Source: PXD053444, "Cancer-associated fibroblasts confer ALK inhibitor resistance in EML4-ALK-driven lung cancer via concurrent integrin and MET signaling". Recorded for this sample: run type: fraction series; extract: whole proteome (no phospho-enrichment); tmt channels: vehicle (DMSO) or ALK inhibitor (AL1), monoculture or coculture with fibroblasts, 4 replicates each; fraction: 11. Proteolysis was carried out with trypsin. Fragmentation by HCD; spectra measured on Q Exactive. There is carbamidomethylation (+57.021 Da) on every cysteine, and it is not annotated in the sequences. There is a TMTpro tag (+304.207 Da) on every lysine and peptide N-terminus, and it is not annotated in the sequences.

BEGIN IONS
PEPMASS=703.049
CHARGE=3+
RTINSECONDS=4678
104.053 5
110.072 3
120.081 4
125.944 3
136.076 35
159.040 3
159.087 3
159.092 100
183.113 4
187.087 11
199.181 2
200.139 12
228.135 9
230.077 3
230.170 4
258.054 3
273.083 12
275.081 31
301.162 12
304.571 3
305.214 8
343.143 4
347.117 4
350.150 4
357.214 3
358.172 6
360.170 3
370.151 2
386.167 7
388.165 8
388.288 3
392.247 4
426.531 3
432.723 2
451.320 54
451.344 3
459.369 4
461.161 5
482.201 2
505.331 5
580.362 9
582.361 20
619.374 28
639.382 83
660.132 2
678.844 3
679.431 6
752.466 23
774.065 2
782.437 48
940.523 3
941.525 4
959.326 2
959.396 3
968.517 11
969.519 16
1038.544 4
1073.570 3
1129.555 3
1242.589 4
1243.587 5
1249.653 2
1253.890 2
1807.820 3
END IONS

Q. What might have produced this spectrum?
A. {"SLNYWCNLLGMK": "very high"}

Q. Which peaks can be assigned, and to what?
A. 159.09 = W immonium, 639.38 = y_3, 451.32 = y_1, 782.44 = b_4, 136.08 = Y immonium, 275.08 = internal CN, 619.37 = b_3, 752.47 = y_4, 582.36 = y_2, 200.14 = internal LN-CO, 968.52 = b_5, 228.14 = internal LN, 388.17 = internal CNL, 305.21 = cleaved tag, 1243.59 = b_7 iso1, 461.16 = internal WCN, 505.33 = b_2, 104.05 = M immonium, 350.15 = internal YW, 347.12 = internal WC, 1242.59 = b_7, 392.25 = b_1, 940.52 = a_5

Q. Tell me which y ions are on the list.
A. y1, y2, y3 and y4.

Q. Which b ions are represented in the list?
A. b1, b2, b3, b4, b5 and b7.

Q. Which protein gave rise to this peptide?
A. Glyoxalase domain-containing protein 4 (GLOD4, Q9HC38), residues 166 to 177.

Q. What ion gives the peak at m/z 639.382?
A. For m/z 639.382, the assignment is y_3: the last 3 residues (GMK), charge 1+.